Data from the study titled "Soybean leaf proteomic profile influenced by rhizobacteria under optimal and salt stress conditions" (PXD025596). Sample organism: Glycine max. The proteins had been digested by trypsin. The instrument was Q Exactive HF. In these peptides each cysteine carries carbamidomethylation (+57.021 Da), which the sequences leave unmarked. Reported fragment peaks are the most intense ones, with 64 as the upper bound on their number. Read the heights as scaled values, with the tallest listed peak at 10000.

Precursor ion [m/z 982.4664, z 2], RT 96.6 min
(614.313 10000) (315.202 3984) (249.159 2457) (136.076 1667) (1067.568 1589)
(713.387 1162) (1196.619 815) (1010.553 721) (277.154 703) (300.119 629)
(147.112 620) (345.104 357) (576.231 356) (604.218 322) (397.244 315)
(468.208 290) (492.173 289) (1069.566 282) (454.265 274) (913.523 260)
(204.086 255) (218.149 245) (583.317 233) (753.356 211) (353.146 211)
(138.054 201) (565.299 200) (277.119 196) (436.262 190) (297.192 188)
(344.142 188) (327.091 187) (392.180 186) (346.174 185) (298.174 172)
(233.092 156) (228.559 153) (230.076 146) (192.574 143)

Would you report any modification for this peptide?
No, none to report.

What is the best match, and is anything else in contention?
YIDDNFEGPSLVPSDPAK, probability 0.99

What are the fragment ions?
136.076: immonium Y; 147.112: y1; 218.149: y2; 230.076: internal DN; 249.159: a2; 277.119: internal FE; 277.154: b2; 297.192: y3-H2O; 298.174: y3-NH3; 300.119: internal PSD; 315.202: y3; 344.142: internal IDD; 345.104: internal DDN; 392.180: b3; 397.244: internal PSLV; 468.208: internal PSDPA; 492.173: internal DDNF; 604.218: b5-NH3; 614.313: y6; 713.387: y7; 1010.553: y10; 1067.568: y11; 1196.619: y12

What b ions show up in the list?
b2 and b3.

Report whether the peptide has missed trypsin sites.
No missed cleavages.